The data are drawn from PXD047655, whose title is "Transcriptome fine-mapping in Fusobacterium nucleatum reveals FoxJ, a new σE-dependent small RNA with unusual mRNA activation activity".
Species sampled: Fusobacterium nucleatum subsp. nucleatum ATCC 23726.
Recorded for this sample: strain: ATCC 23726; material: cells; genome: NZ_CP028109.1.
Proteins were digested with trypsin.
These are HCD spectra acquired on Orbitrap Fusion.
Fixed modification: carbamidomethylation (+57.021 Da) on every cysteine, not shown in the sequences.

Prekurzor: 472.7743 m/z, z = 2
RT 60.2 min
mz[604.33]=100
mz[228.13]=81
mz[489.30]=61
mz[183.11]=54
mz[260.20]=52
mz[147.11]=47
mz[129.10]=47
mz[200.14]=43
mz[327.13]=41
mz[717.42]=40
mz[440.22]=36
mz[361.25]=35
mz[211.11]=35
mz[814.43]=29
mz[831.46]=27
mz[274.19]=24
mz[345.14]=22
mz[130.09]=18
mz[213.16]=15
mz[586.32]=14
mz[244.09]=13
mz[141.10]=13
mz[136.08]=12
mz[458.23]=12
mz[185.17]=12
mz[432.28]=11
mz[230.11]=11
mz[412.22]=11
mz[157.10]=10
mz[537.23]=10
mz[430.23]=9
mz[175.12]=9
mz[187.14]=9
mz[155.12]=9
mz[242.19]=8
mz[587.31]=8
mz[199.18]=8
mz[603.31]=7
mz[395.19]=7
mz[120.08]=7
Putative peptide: INLN(deam)GATLK 99%
Modifications: deamidation on N4 | Theoretical neutral mass: 943.5338 Da | Precursor error: +0.2 ppm | Cleavages seen: 8 of 8 | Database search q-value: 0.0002 | Source protein: Autotransporter beta-domain protein (HMPREF0397_0697, D5RBW2) | Taxon: Fusobacterium nucleatum | Precursor neutral mass: 943.534 Da | Order not fixed by the main ion series: none
Matched peaks: 147.11 [y1+], 260.20 [y2+], 361.25 [y3+], 432.28 [y4+], 489.30 [y5+], 604.33 [y6+], 717.42 [y7+], 831.46 [y8+], 228.13 [b2+], 129.10 [y1-H2O+], 130.09 [y1-NH3+], 242.19 [y2-H2O+], 586.32 [y6-H2O+], 587.31 [y6-NH3+], 814.43 [y8-NH3+], 211.11 [b2-NH3+], 200.14 [a2+], 230.11 [GAT internal], 244.09 [N(deam)GA internal], 345.14 [N(deam)GAT internal]